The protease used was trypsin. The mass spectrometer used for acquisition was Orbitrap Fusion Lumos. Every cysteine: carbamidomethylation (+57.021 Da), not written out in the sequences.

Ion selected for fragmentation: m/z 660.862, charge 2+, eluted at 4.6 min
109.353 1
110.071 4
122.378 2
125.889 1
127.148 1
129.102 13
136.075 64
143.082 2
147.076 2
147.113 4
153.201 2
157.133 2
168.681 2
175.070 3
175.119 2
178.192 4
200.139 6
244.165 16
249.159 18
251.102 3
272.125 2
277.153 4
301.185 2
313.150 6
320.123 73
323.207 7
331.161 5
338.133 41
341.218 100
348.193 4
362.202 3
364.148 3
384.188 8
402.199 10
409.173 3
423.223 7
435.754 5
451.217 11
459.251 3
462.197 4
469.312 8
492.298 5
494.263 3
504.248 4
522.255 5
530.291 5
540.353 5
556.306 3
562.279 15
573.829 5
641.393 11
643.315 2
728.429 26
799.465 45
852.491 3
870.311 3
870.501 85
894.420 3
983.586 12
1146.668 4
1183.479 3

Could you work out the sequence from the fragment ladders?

Precursor m/z = 660.862, charge = 2+, neutral mass = 1319.709 Da.

y series, C-terminal residue first, counted from water plus a proton (19.018):
y1 147.113: +128.095 = K
y2 244.165: +97.052 = P
y3 341.218: +97.053 = P
y4 469.312: +128.094 = K
y5 540.353: +71.041 = A
y6 641.393: +101.040 = T
y7 728.429: +87.036 = S
y8 799.465: +71.036 = A
y9 870.501: +71.036 = A
y10 983.586: +113.085 = L/I
Spacing between the final y ion and MH+: 337.13 = an unassigned stretch

From the N-terminus, the b series, with one proton (1.007) as its origin:
b2 175.070: +174.063 = tentatively S + S
b3 338.133: +163.063 = Y
b4 451.217: +113.084 = L/I
b5 522.255: +71.038 = A

Reading, N- to C-terminus: <174.063>YLAASTAKPPK (unresolved stretches are given as masses). I and L are not distinguished.

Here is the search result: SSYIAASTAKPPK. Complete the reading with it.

- SS: calculated 174.064, observed 174.063
The peptide's calculated mass is 1319.709 Da.

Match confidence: very high
Annotation:
ion	m/z
y1-18	129.10
imm. Y	136.08
internal AA	143.08
a2	147.08
y1	147.11
b2	175.07
internal AK	200.14
y2	244.17
internal YI-28	249.16
internal SY	251.10
internal YI	277.15
internal TAK	301.19
b3-18	320.12
y3-18	323.21
internal AAST	331.16
b3	338.13
y3	341.22
internal YIA	348.19
a4	423.22
y9^2	435.75
b4	451.22
y4	469.31
y10^2	492.30
a5	494.26
b5-18	504.25
b5	522.26
y5	540.35
y11^2	573.83
y6	641.39
y7	728.43
y8	799.47
y9-18	852.49
y9	870.50
y10	983.59